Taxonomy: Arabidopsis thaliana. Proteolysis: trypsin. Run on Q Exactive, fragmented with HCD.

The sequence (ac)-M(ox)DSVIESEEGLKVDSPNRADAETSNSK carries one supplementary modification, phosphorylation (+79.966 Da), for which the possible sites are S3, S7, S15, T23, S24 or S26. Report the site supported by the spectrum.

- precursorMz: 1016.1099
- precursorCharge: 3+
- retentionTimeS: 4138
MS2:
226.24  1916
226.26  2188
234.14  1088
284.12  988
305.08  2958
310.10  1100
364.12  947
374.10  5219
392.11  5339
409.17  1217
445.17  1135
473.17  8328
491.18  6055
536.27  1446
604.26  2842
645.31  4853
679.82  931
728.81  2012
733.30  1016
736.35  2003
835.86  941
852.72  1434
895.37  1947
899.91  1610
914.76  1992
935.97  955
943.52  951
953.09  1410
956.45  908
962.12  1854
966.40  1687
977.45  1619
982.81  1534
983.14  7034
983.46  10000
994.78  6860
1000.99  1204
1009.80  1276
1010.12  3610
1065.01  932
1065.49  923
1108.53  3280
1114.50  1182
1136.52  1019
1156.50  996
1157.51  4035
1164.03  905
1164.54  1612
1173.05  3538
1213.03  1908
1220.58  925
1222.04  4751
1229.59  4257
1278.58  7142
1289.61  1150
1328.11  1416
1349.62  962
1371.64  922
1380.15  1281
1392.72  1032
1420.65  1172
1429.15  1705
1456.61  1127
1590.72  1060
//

With the modification at S15, the peptide reads (ac)-M(ox)DSVIESEEGLKVDS(ph)PNRADAETSNSK. Localization to S15 is in line with y16(2+) at 899.91 and y17(2+) at 956.45; localization to S7 is not. The assignment to S15 agrees with y5 at 536.27, y12(2+) at 645.31 and y7 at 736.35, while the assignment to T23 does not. Ion(s) y5 at 536.27, y12(2+) at 645.31 and y7 at 736.35: match for S15, no match for S24.

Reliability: secure, 99%
Labelled peaks: 234.14 = y2, 536.27 = y5, 736.35 = y7, 1289.61 = y12, 645.31 = y12(2+), 1456.61 = y13, 728.81 = y13(2+), 835.86 = y15(2+), 899.91 = y16(2+), 956.45 = y17(2+), 1157.51 = y21(2+), 1222.04 = y22(2+), 1278.58 = y23(2+), 1328.11 = y24(2+), 1371.64 = y25(2+), 914.76 = y25(3+), 1429.15 = y26(2+), 953.09 = y26(3+), 305.08 = b2, 392.11 = b3, 491.18 = b4, 604.26 = b5, 733.30 = b6, 1590.72 = b14, 935.97 = y18-H3PO4(2+), 1065.01 = y20-H3PO4(2+), 1108.53 = y21-H3PO4(2+), 1173.05 = y22-H3PO4(2+), 1213.03 = y22-H2O(2+), 1229.59 = y23-H3PO4(2+), 1380.15 = y26-H3PO4(2+), 374.10 = b3-H2O, 473.17 = b4-H2O, 364.12 = a3, 983.46 = prec-H3PO4(3+), 994.78 = prec-CH4SO(3+), 1010.12 = prec-H2O(3+)